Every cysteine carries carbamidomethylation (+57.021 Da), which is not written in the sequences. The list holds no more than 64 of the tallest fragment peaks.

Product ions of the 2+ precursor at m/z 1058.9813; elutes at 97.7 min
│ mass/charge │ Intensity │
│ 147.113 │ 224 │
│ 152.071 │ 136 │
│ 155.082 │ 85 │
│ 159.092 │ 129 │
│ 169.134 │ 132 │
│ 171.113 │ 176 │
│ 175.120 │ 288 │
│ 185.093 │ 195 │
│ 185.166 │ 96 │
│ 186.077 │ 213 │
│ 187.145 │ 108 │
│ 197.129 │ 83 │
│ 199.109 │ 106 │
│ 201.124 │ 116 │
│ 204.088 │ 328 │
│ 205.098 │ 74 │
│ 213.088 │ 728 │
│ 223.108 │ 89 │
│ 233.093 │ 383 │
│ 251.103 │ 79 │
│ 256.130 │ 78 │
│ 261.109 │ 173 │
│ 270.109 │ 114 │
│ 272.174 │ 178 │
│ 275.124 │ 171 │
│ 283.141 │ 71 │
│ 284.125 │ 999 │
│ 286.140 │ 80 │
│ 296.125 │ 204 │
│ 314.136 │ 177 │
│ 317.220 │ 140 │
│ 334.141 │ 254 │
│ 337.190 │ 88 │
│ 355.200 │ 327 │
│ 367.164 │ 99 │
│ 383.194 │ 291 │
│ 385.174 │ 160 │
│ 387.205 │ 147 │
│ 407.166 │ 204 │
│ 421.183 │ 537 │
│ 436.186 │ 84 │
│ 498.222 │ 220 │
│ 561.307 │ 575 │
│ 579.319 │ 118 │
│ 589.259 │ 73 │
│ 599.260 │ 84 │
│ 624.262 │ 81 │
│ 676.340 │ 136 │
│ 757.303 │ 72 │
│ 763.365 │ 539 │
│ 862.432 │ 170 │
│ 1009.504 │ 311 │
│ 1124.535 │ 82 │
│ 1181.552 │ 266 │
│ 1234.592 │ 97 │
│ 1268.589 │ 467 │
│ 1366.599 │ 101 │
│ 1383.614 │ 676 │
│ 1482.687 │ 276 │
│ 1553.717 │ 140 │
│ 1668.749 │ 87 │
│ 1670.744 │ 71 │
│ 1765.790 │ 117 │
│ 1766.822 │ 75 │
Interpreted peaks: 147.113: y1 | 317.220: y3 | 561.307: y5 | 676.340: y6 | 763.365: y7 | 862.432: y8 | 1009.504: y9 | 1124.535: y10 | 1181.552: y11 | 1268.589: y12 | 1383.614: y13 | 1482.687: y14 | 1553.717: y15 | 1668.749: y16 | 1765.790: y17 | 251.103: b2 | 1366.599: y13-NH3 | 233.093: b2-H2O | 334.141: b3-H2O | 223.108: a2 | 284.125: PDA internal | 286.140: STP internal | 296.125: TPD-H2O internal | 314.136: TPD internal | 383.194: PDAV internal | 385.174: TPDA internal | 498.222: PDAVD internal
Proposed peptides:
1. YSTPDAVDSGDFVSDFD(-18.01)GIK (confidence 70%)
2. YSTPDAVDSGDFVSD(-18.01)FDGIK (confidence 20%)
Protein: Hemerythrin-like domain-containing protein (KsCSTR_33310, Q1Q4G9) | Protein's organism: Kuenenia stuttgartiensis | Observed mass: 2115.948 Da

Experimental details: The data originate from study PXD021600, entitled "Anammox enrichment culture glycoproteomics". The study covers Candidatus Kuenenia stuttgartensis and Candidatus Brocadia sapporoensis. Sample conditions: material: enrichment culture biomass. Digestion of the proteins employed trypsin. Instrument = Q Exactive; fragmentation = HCD.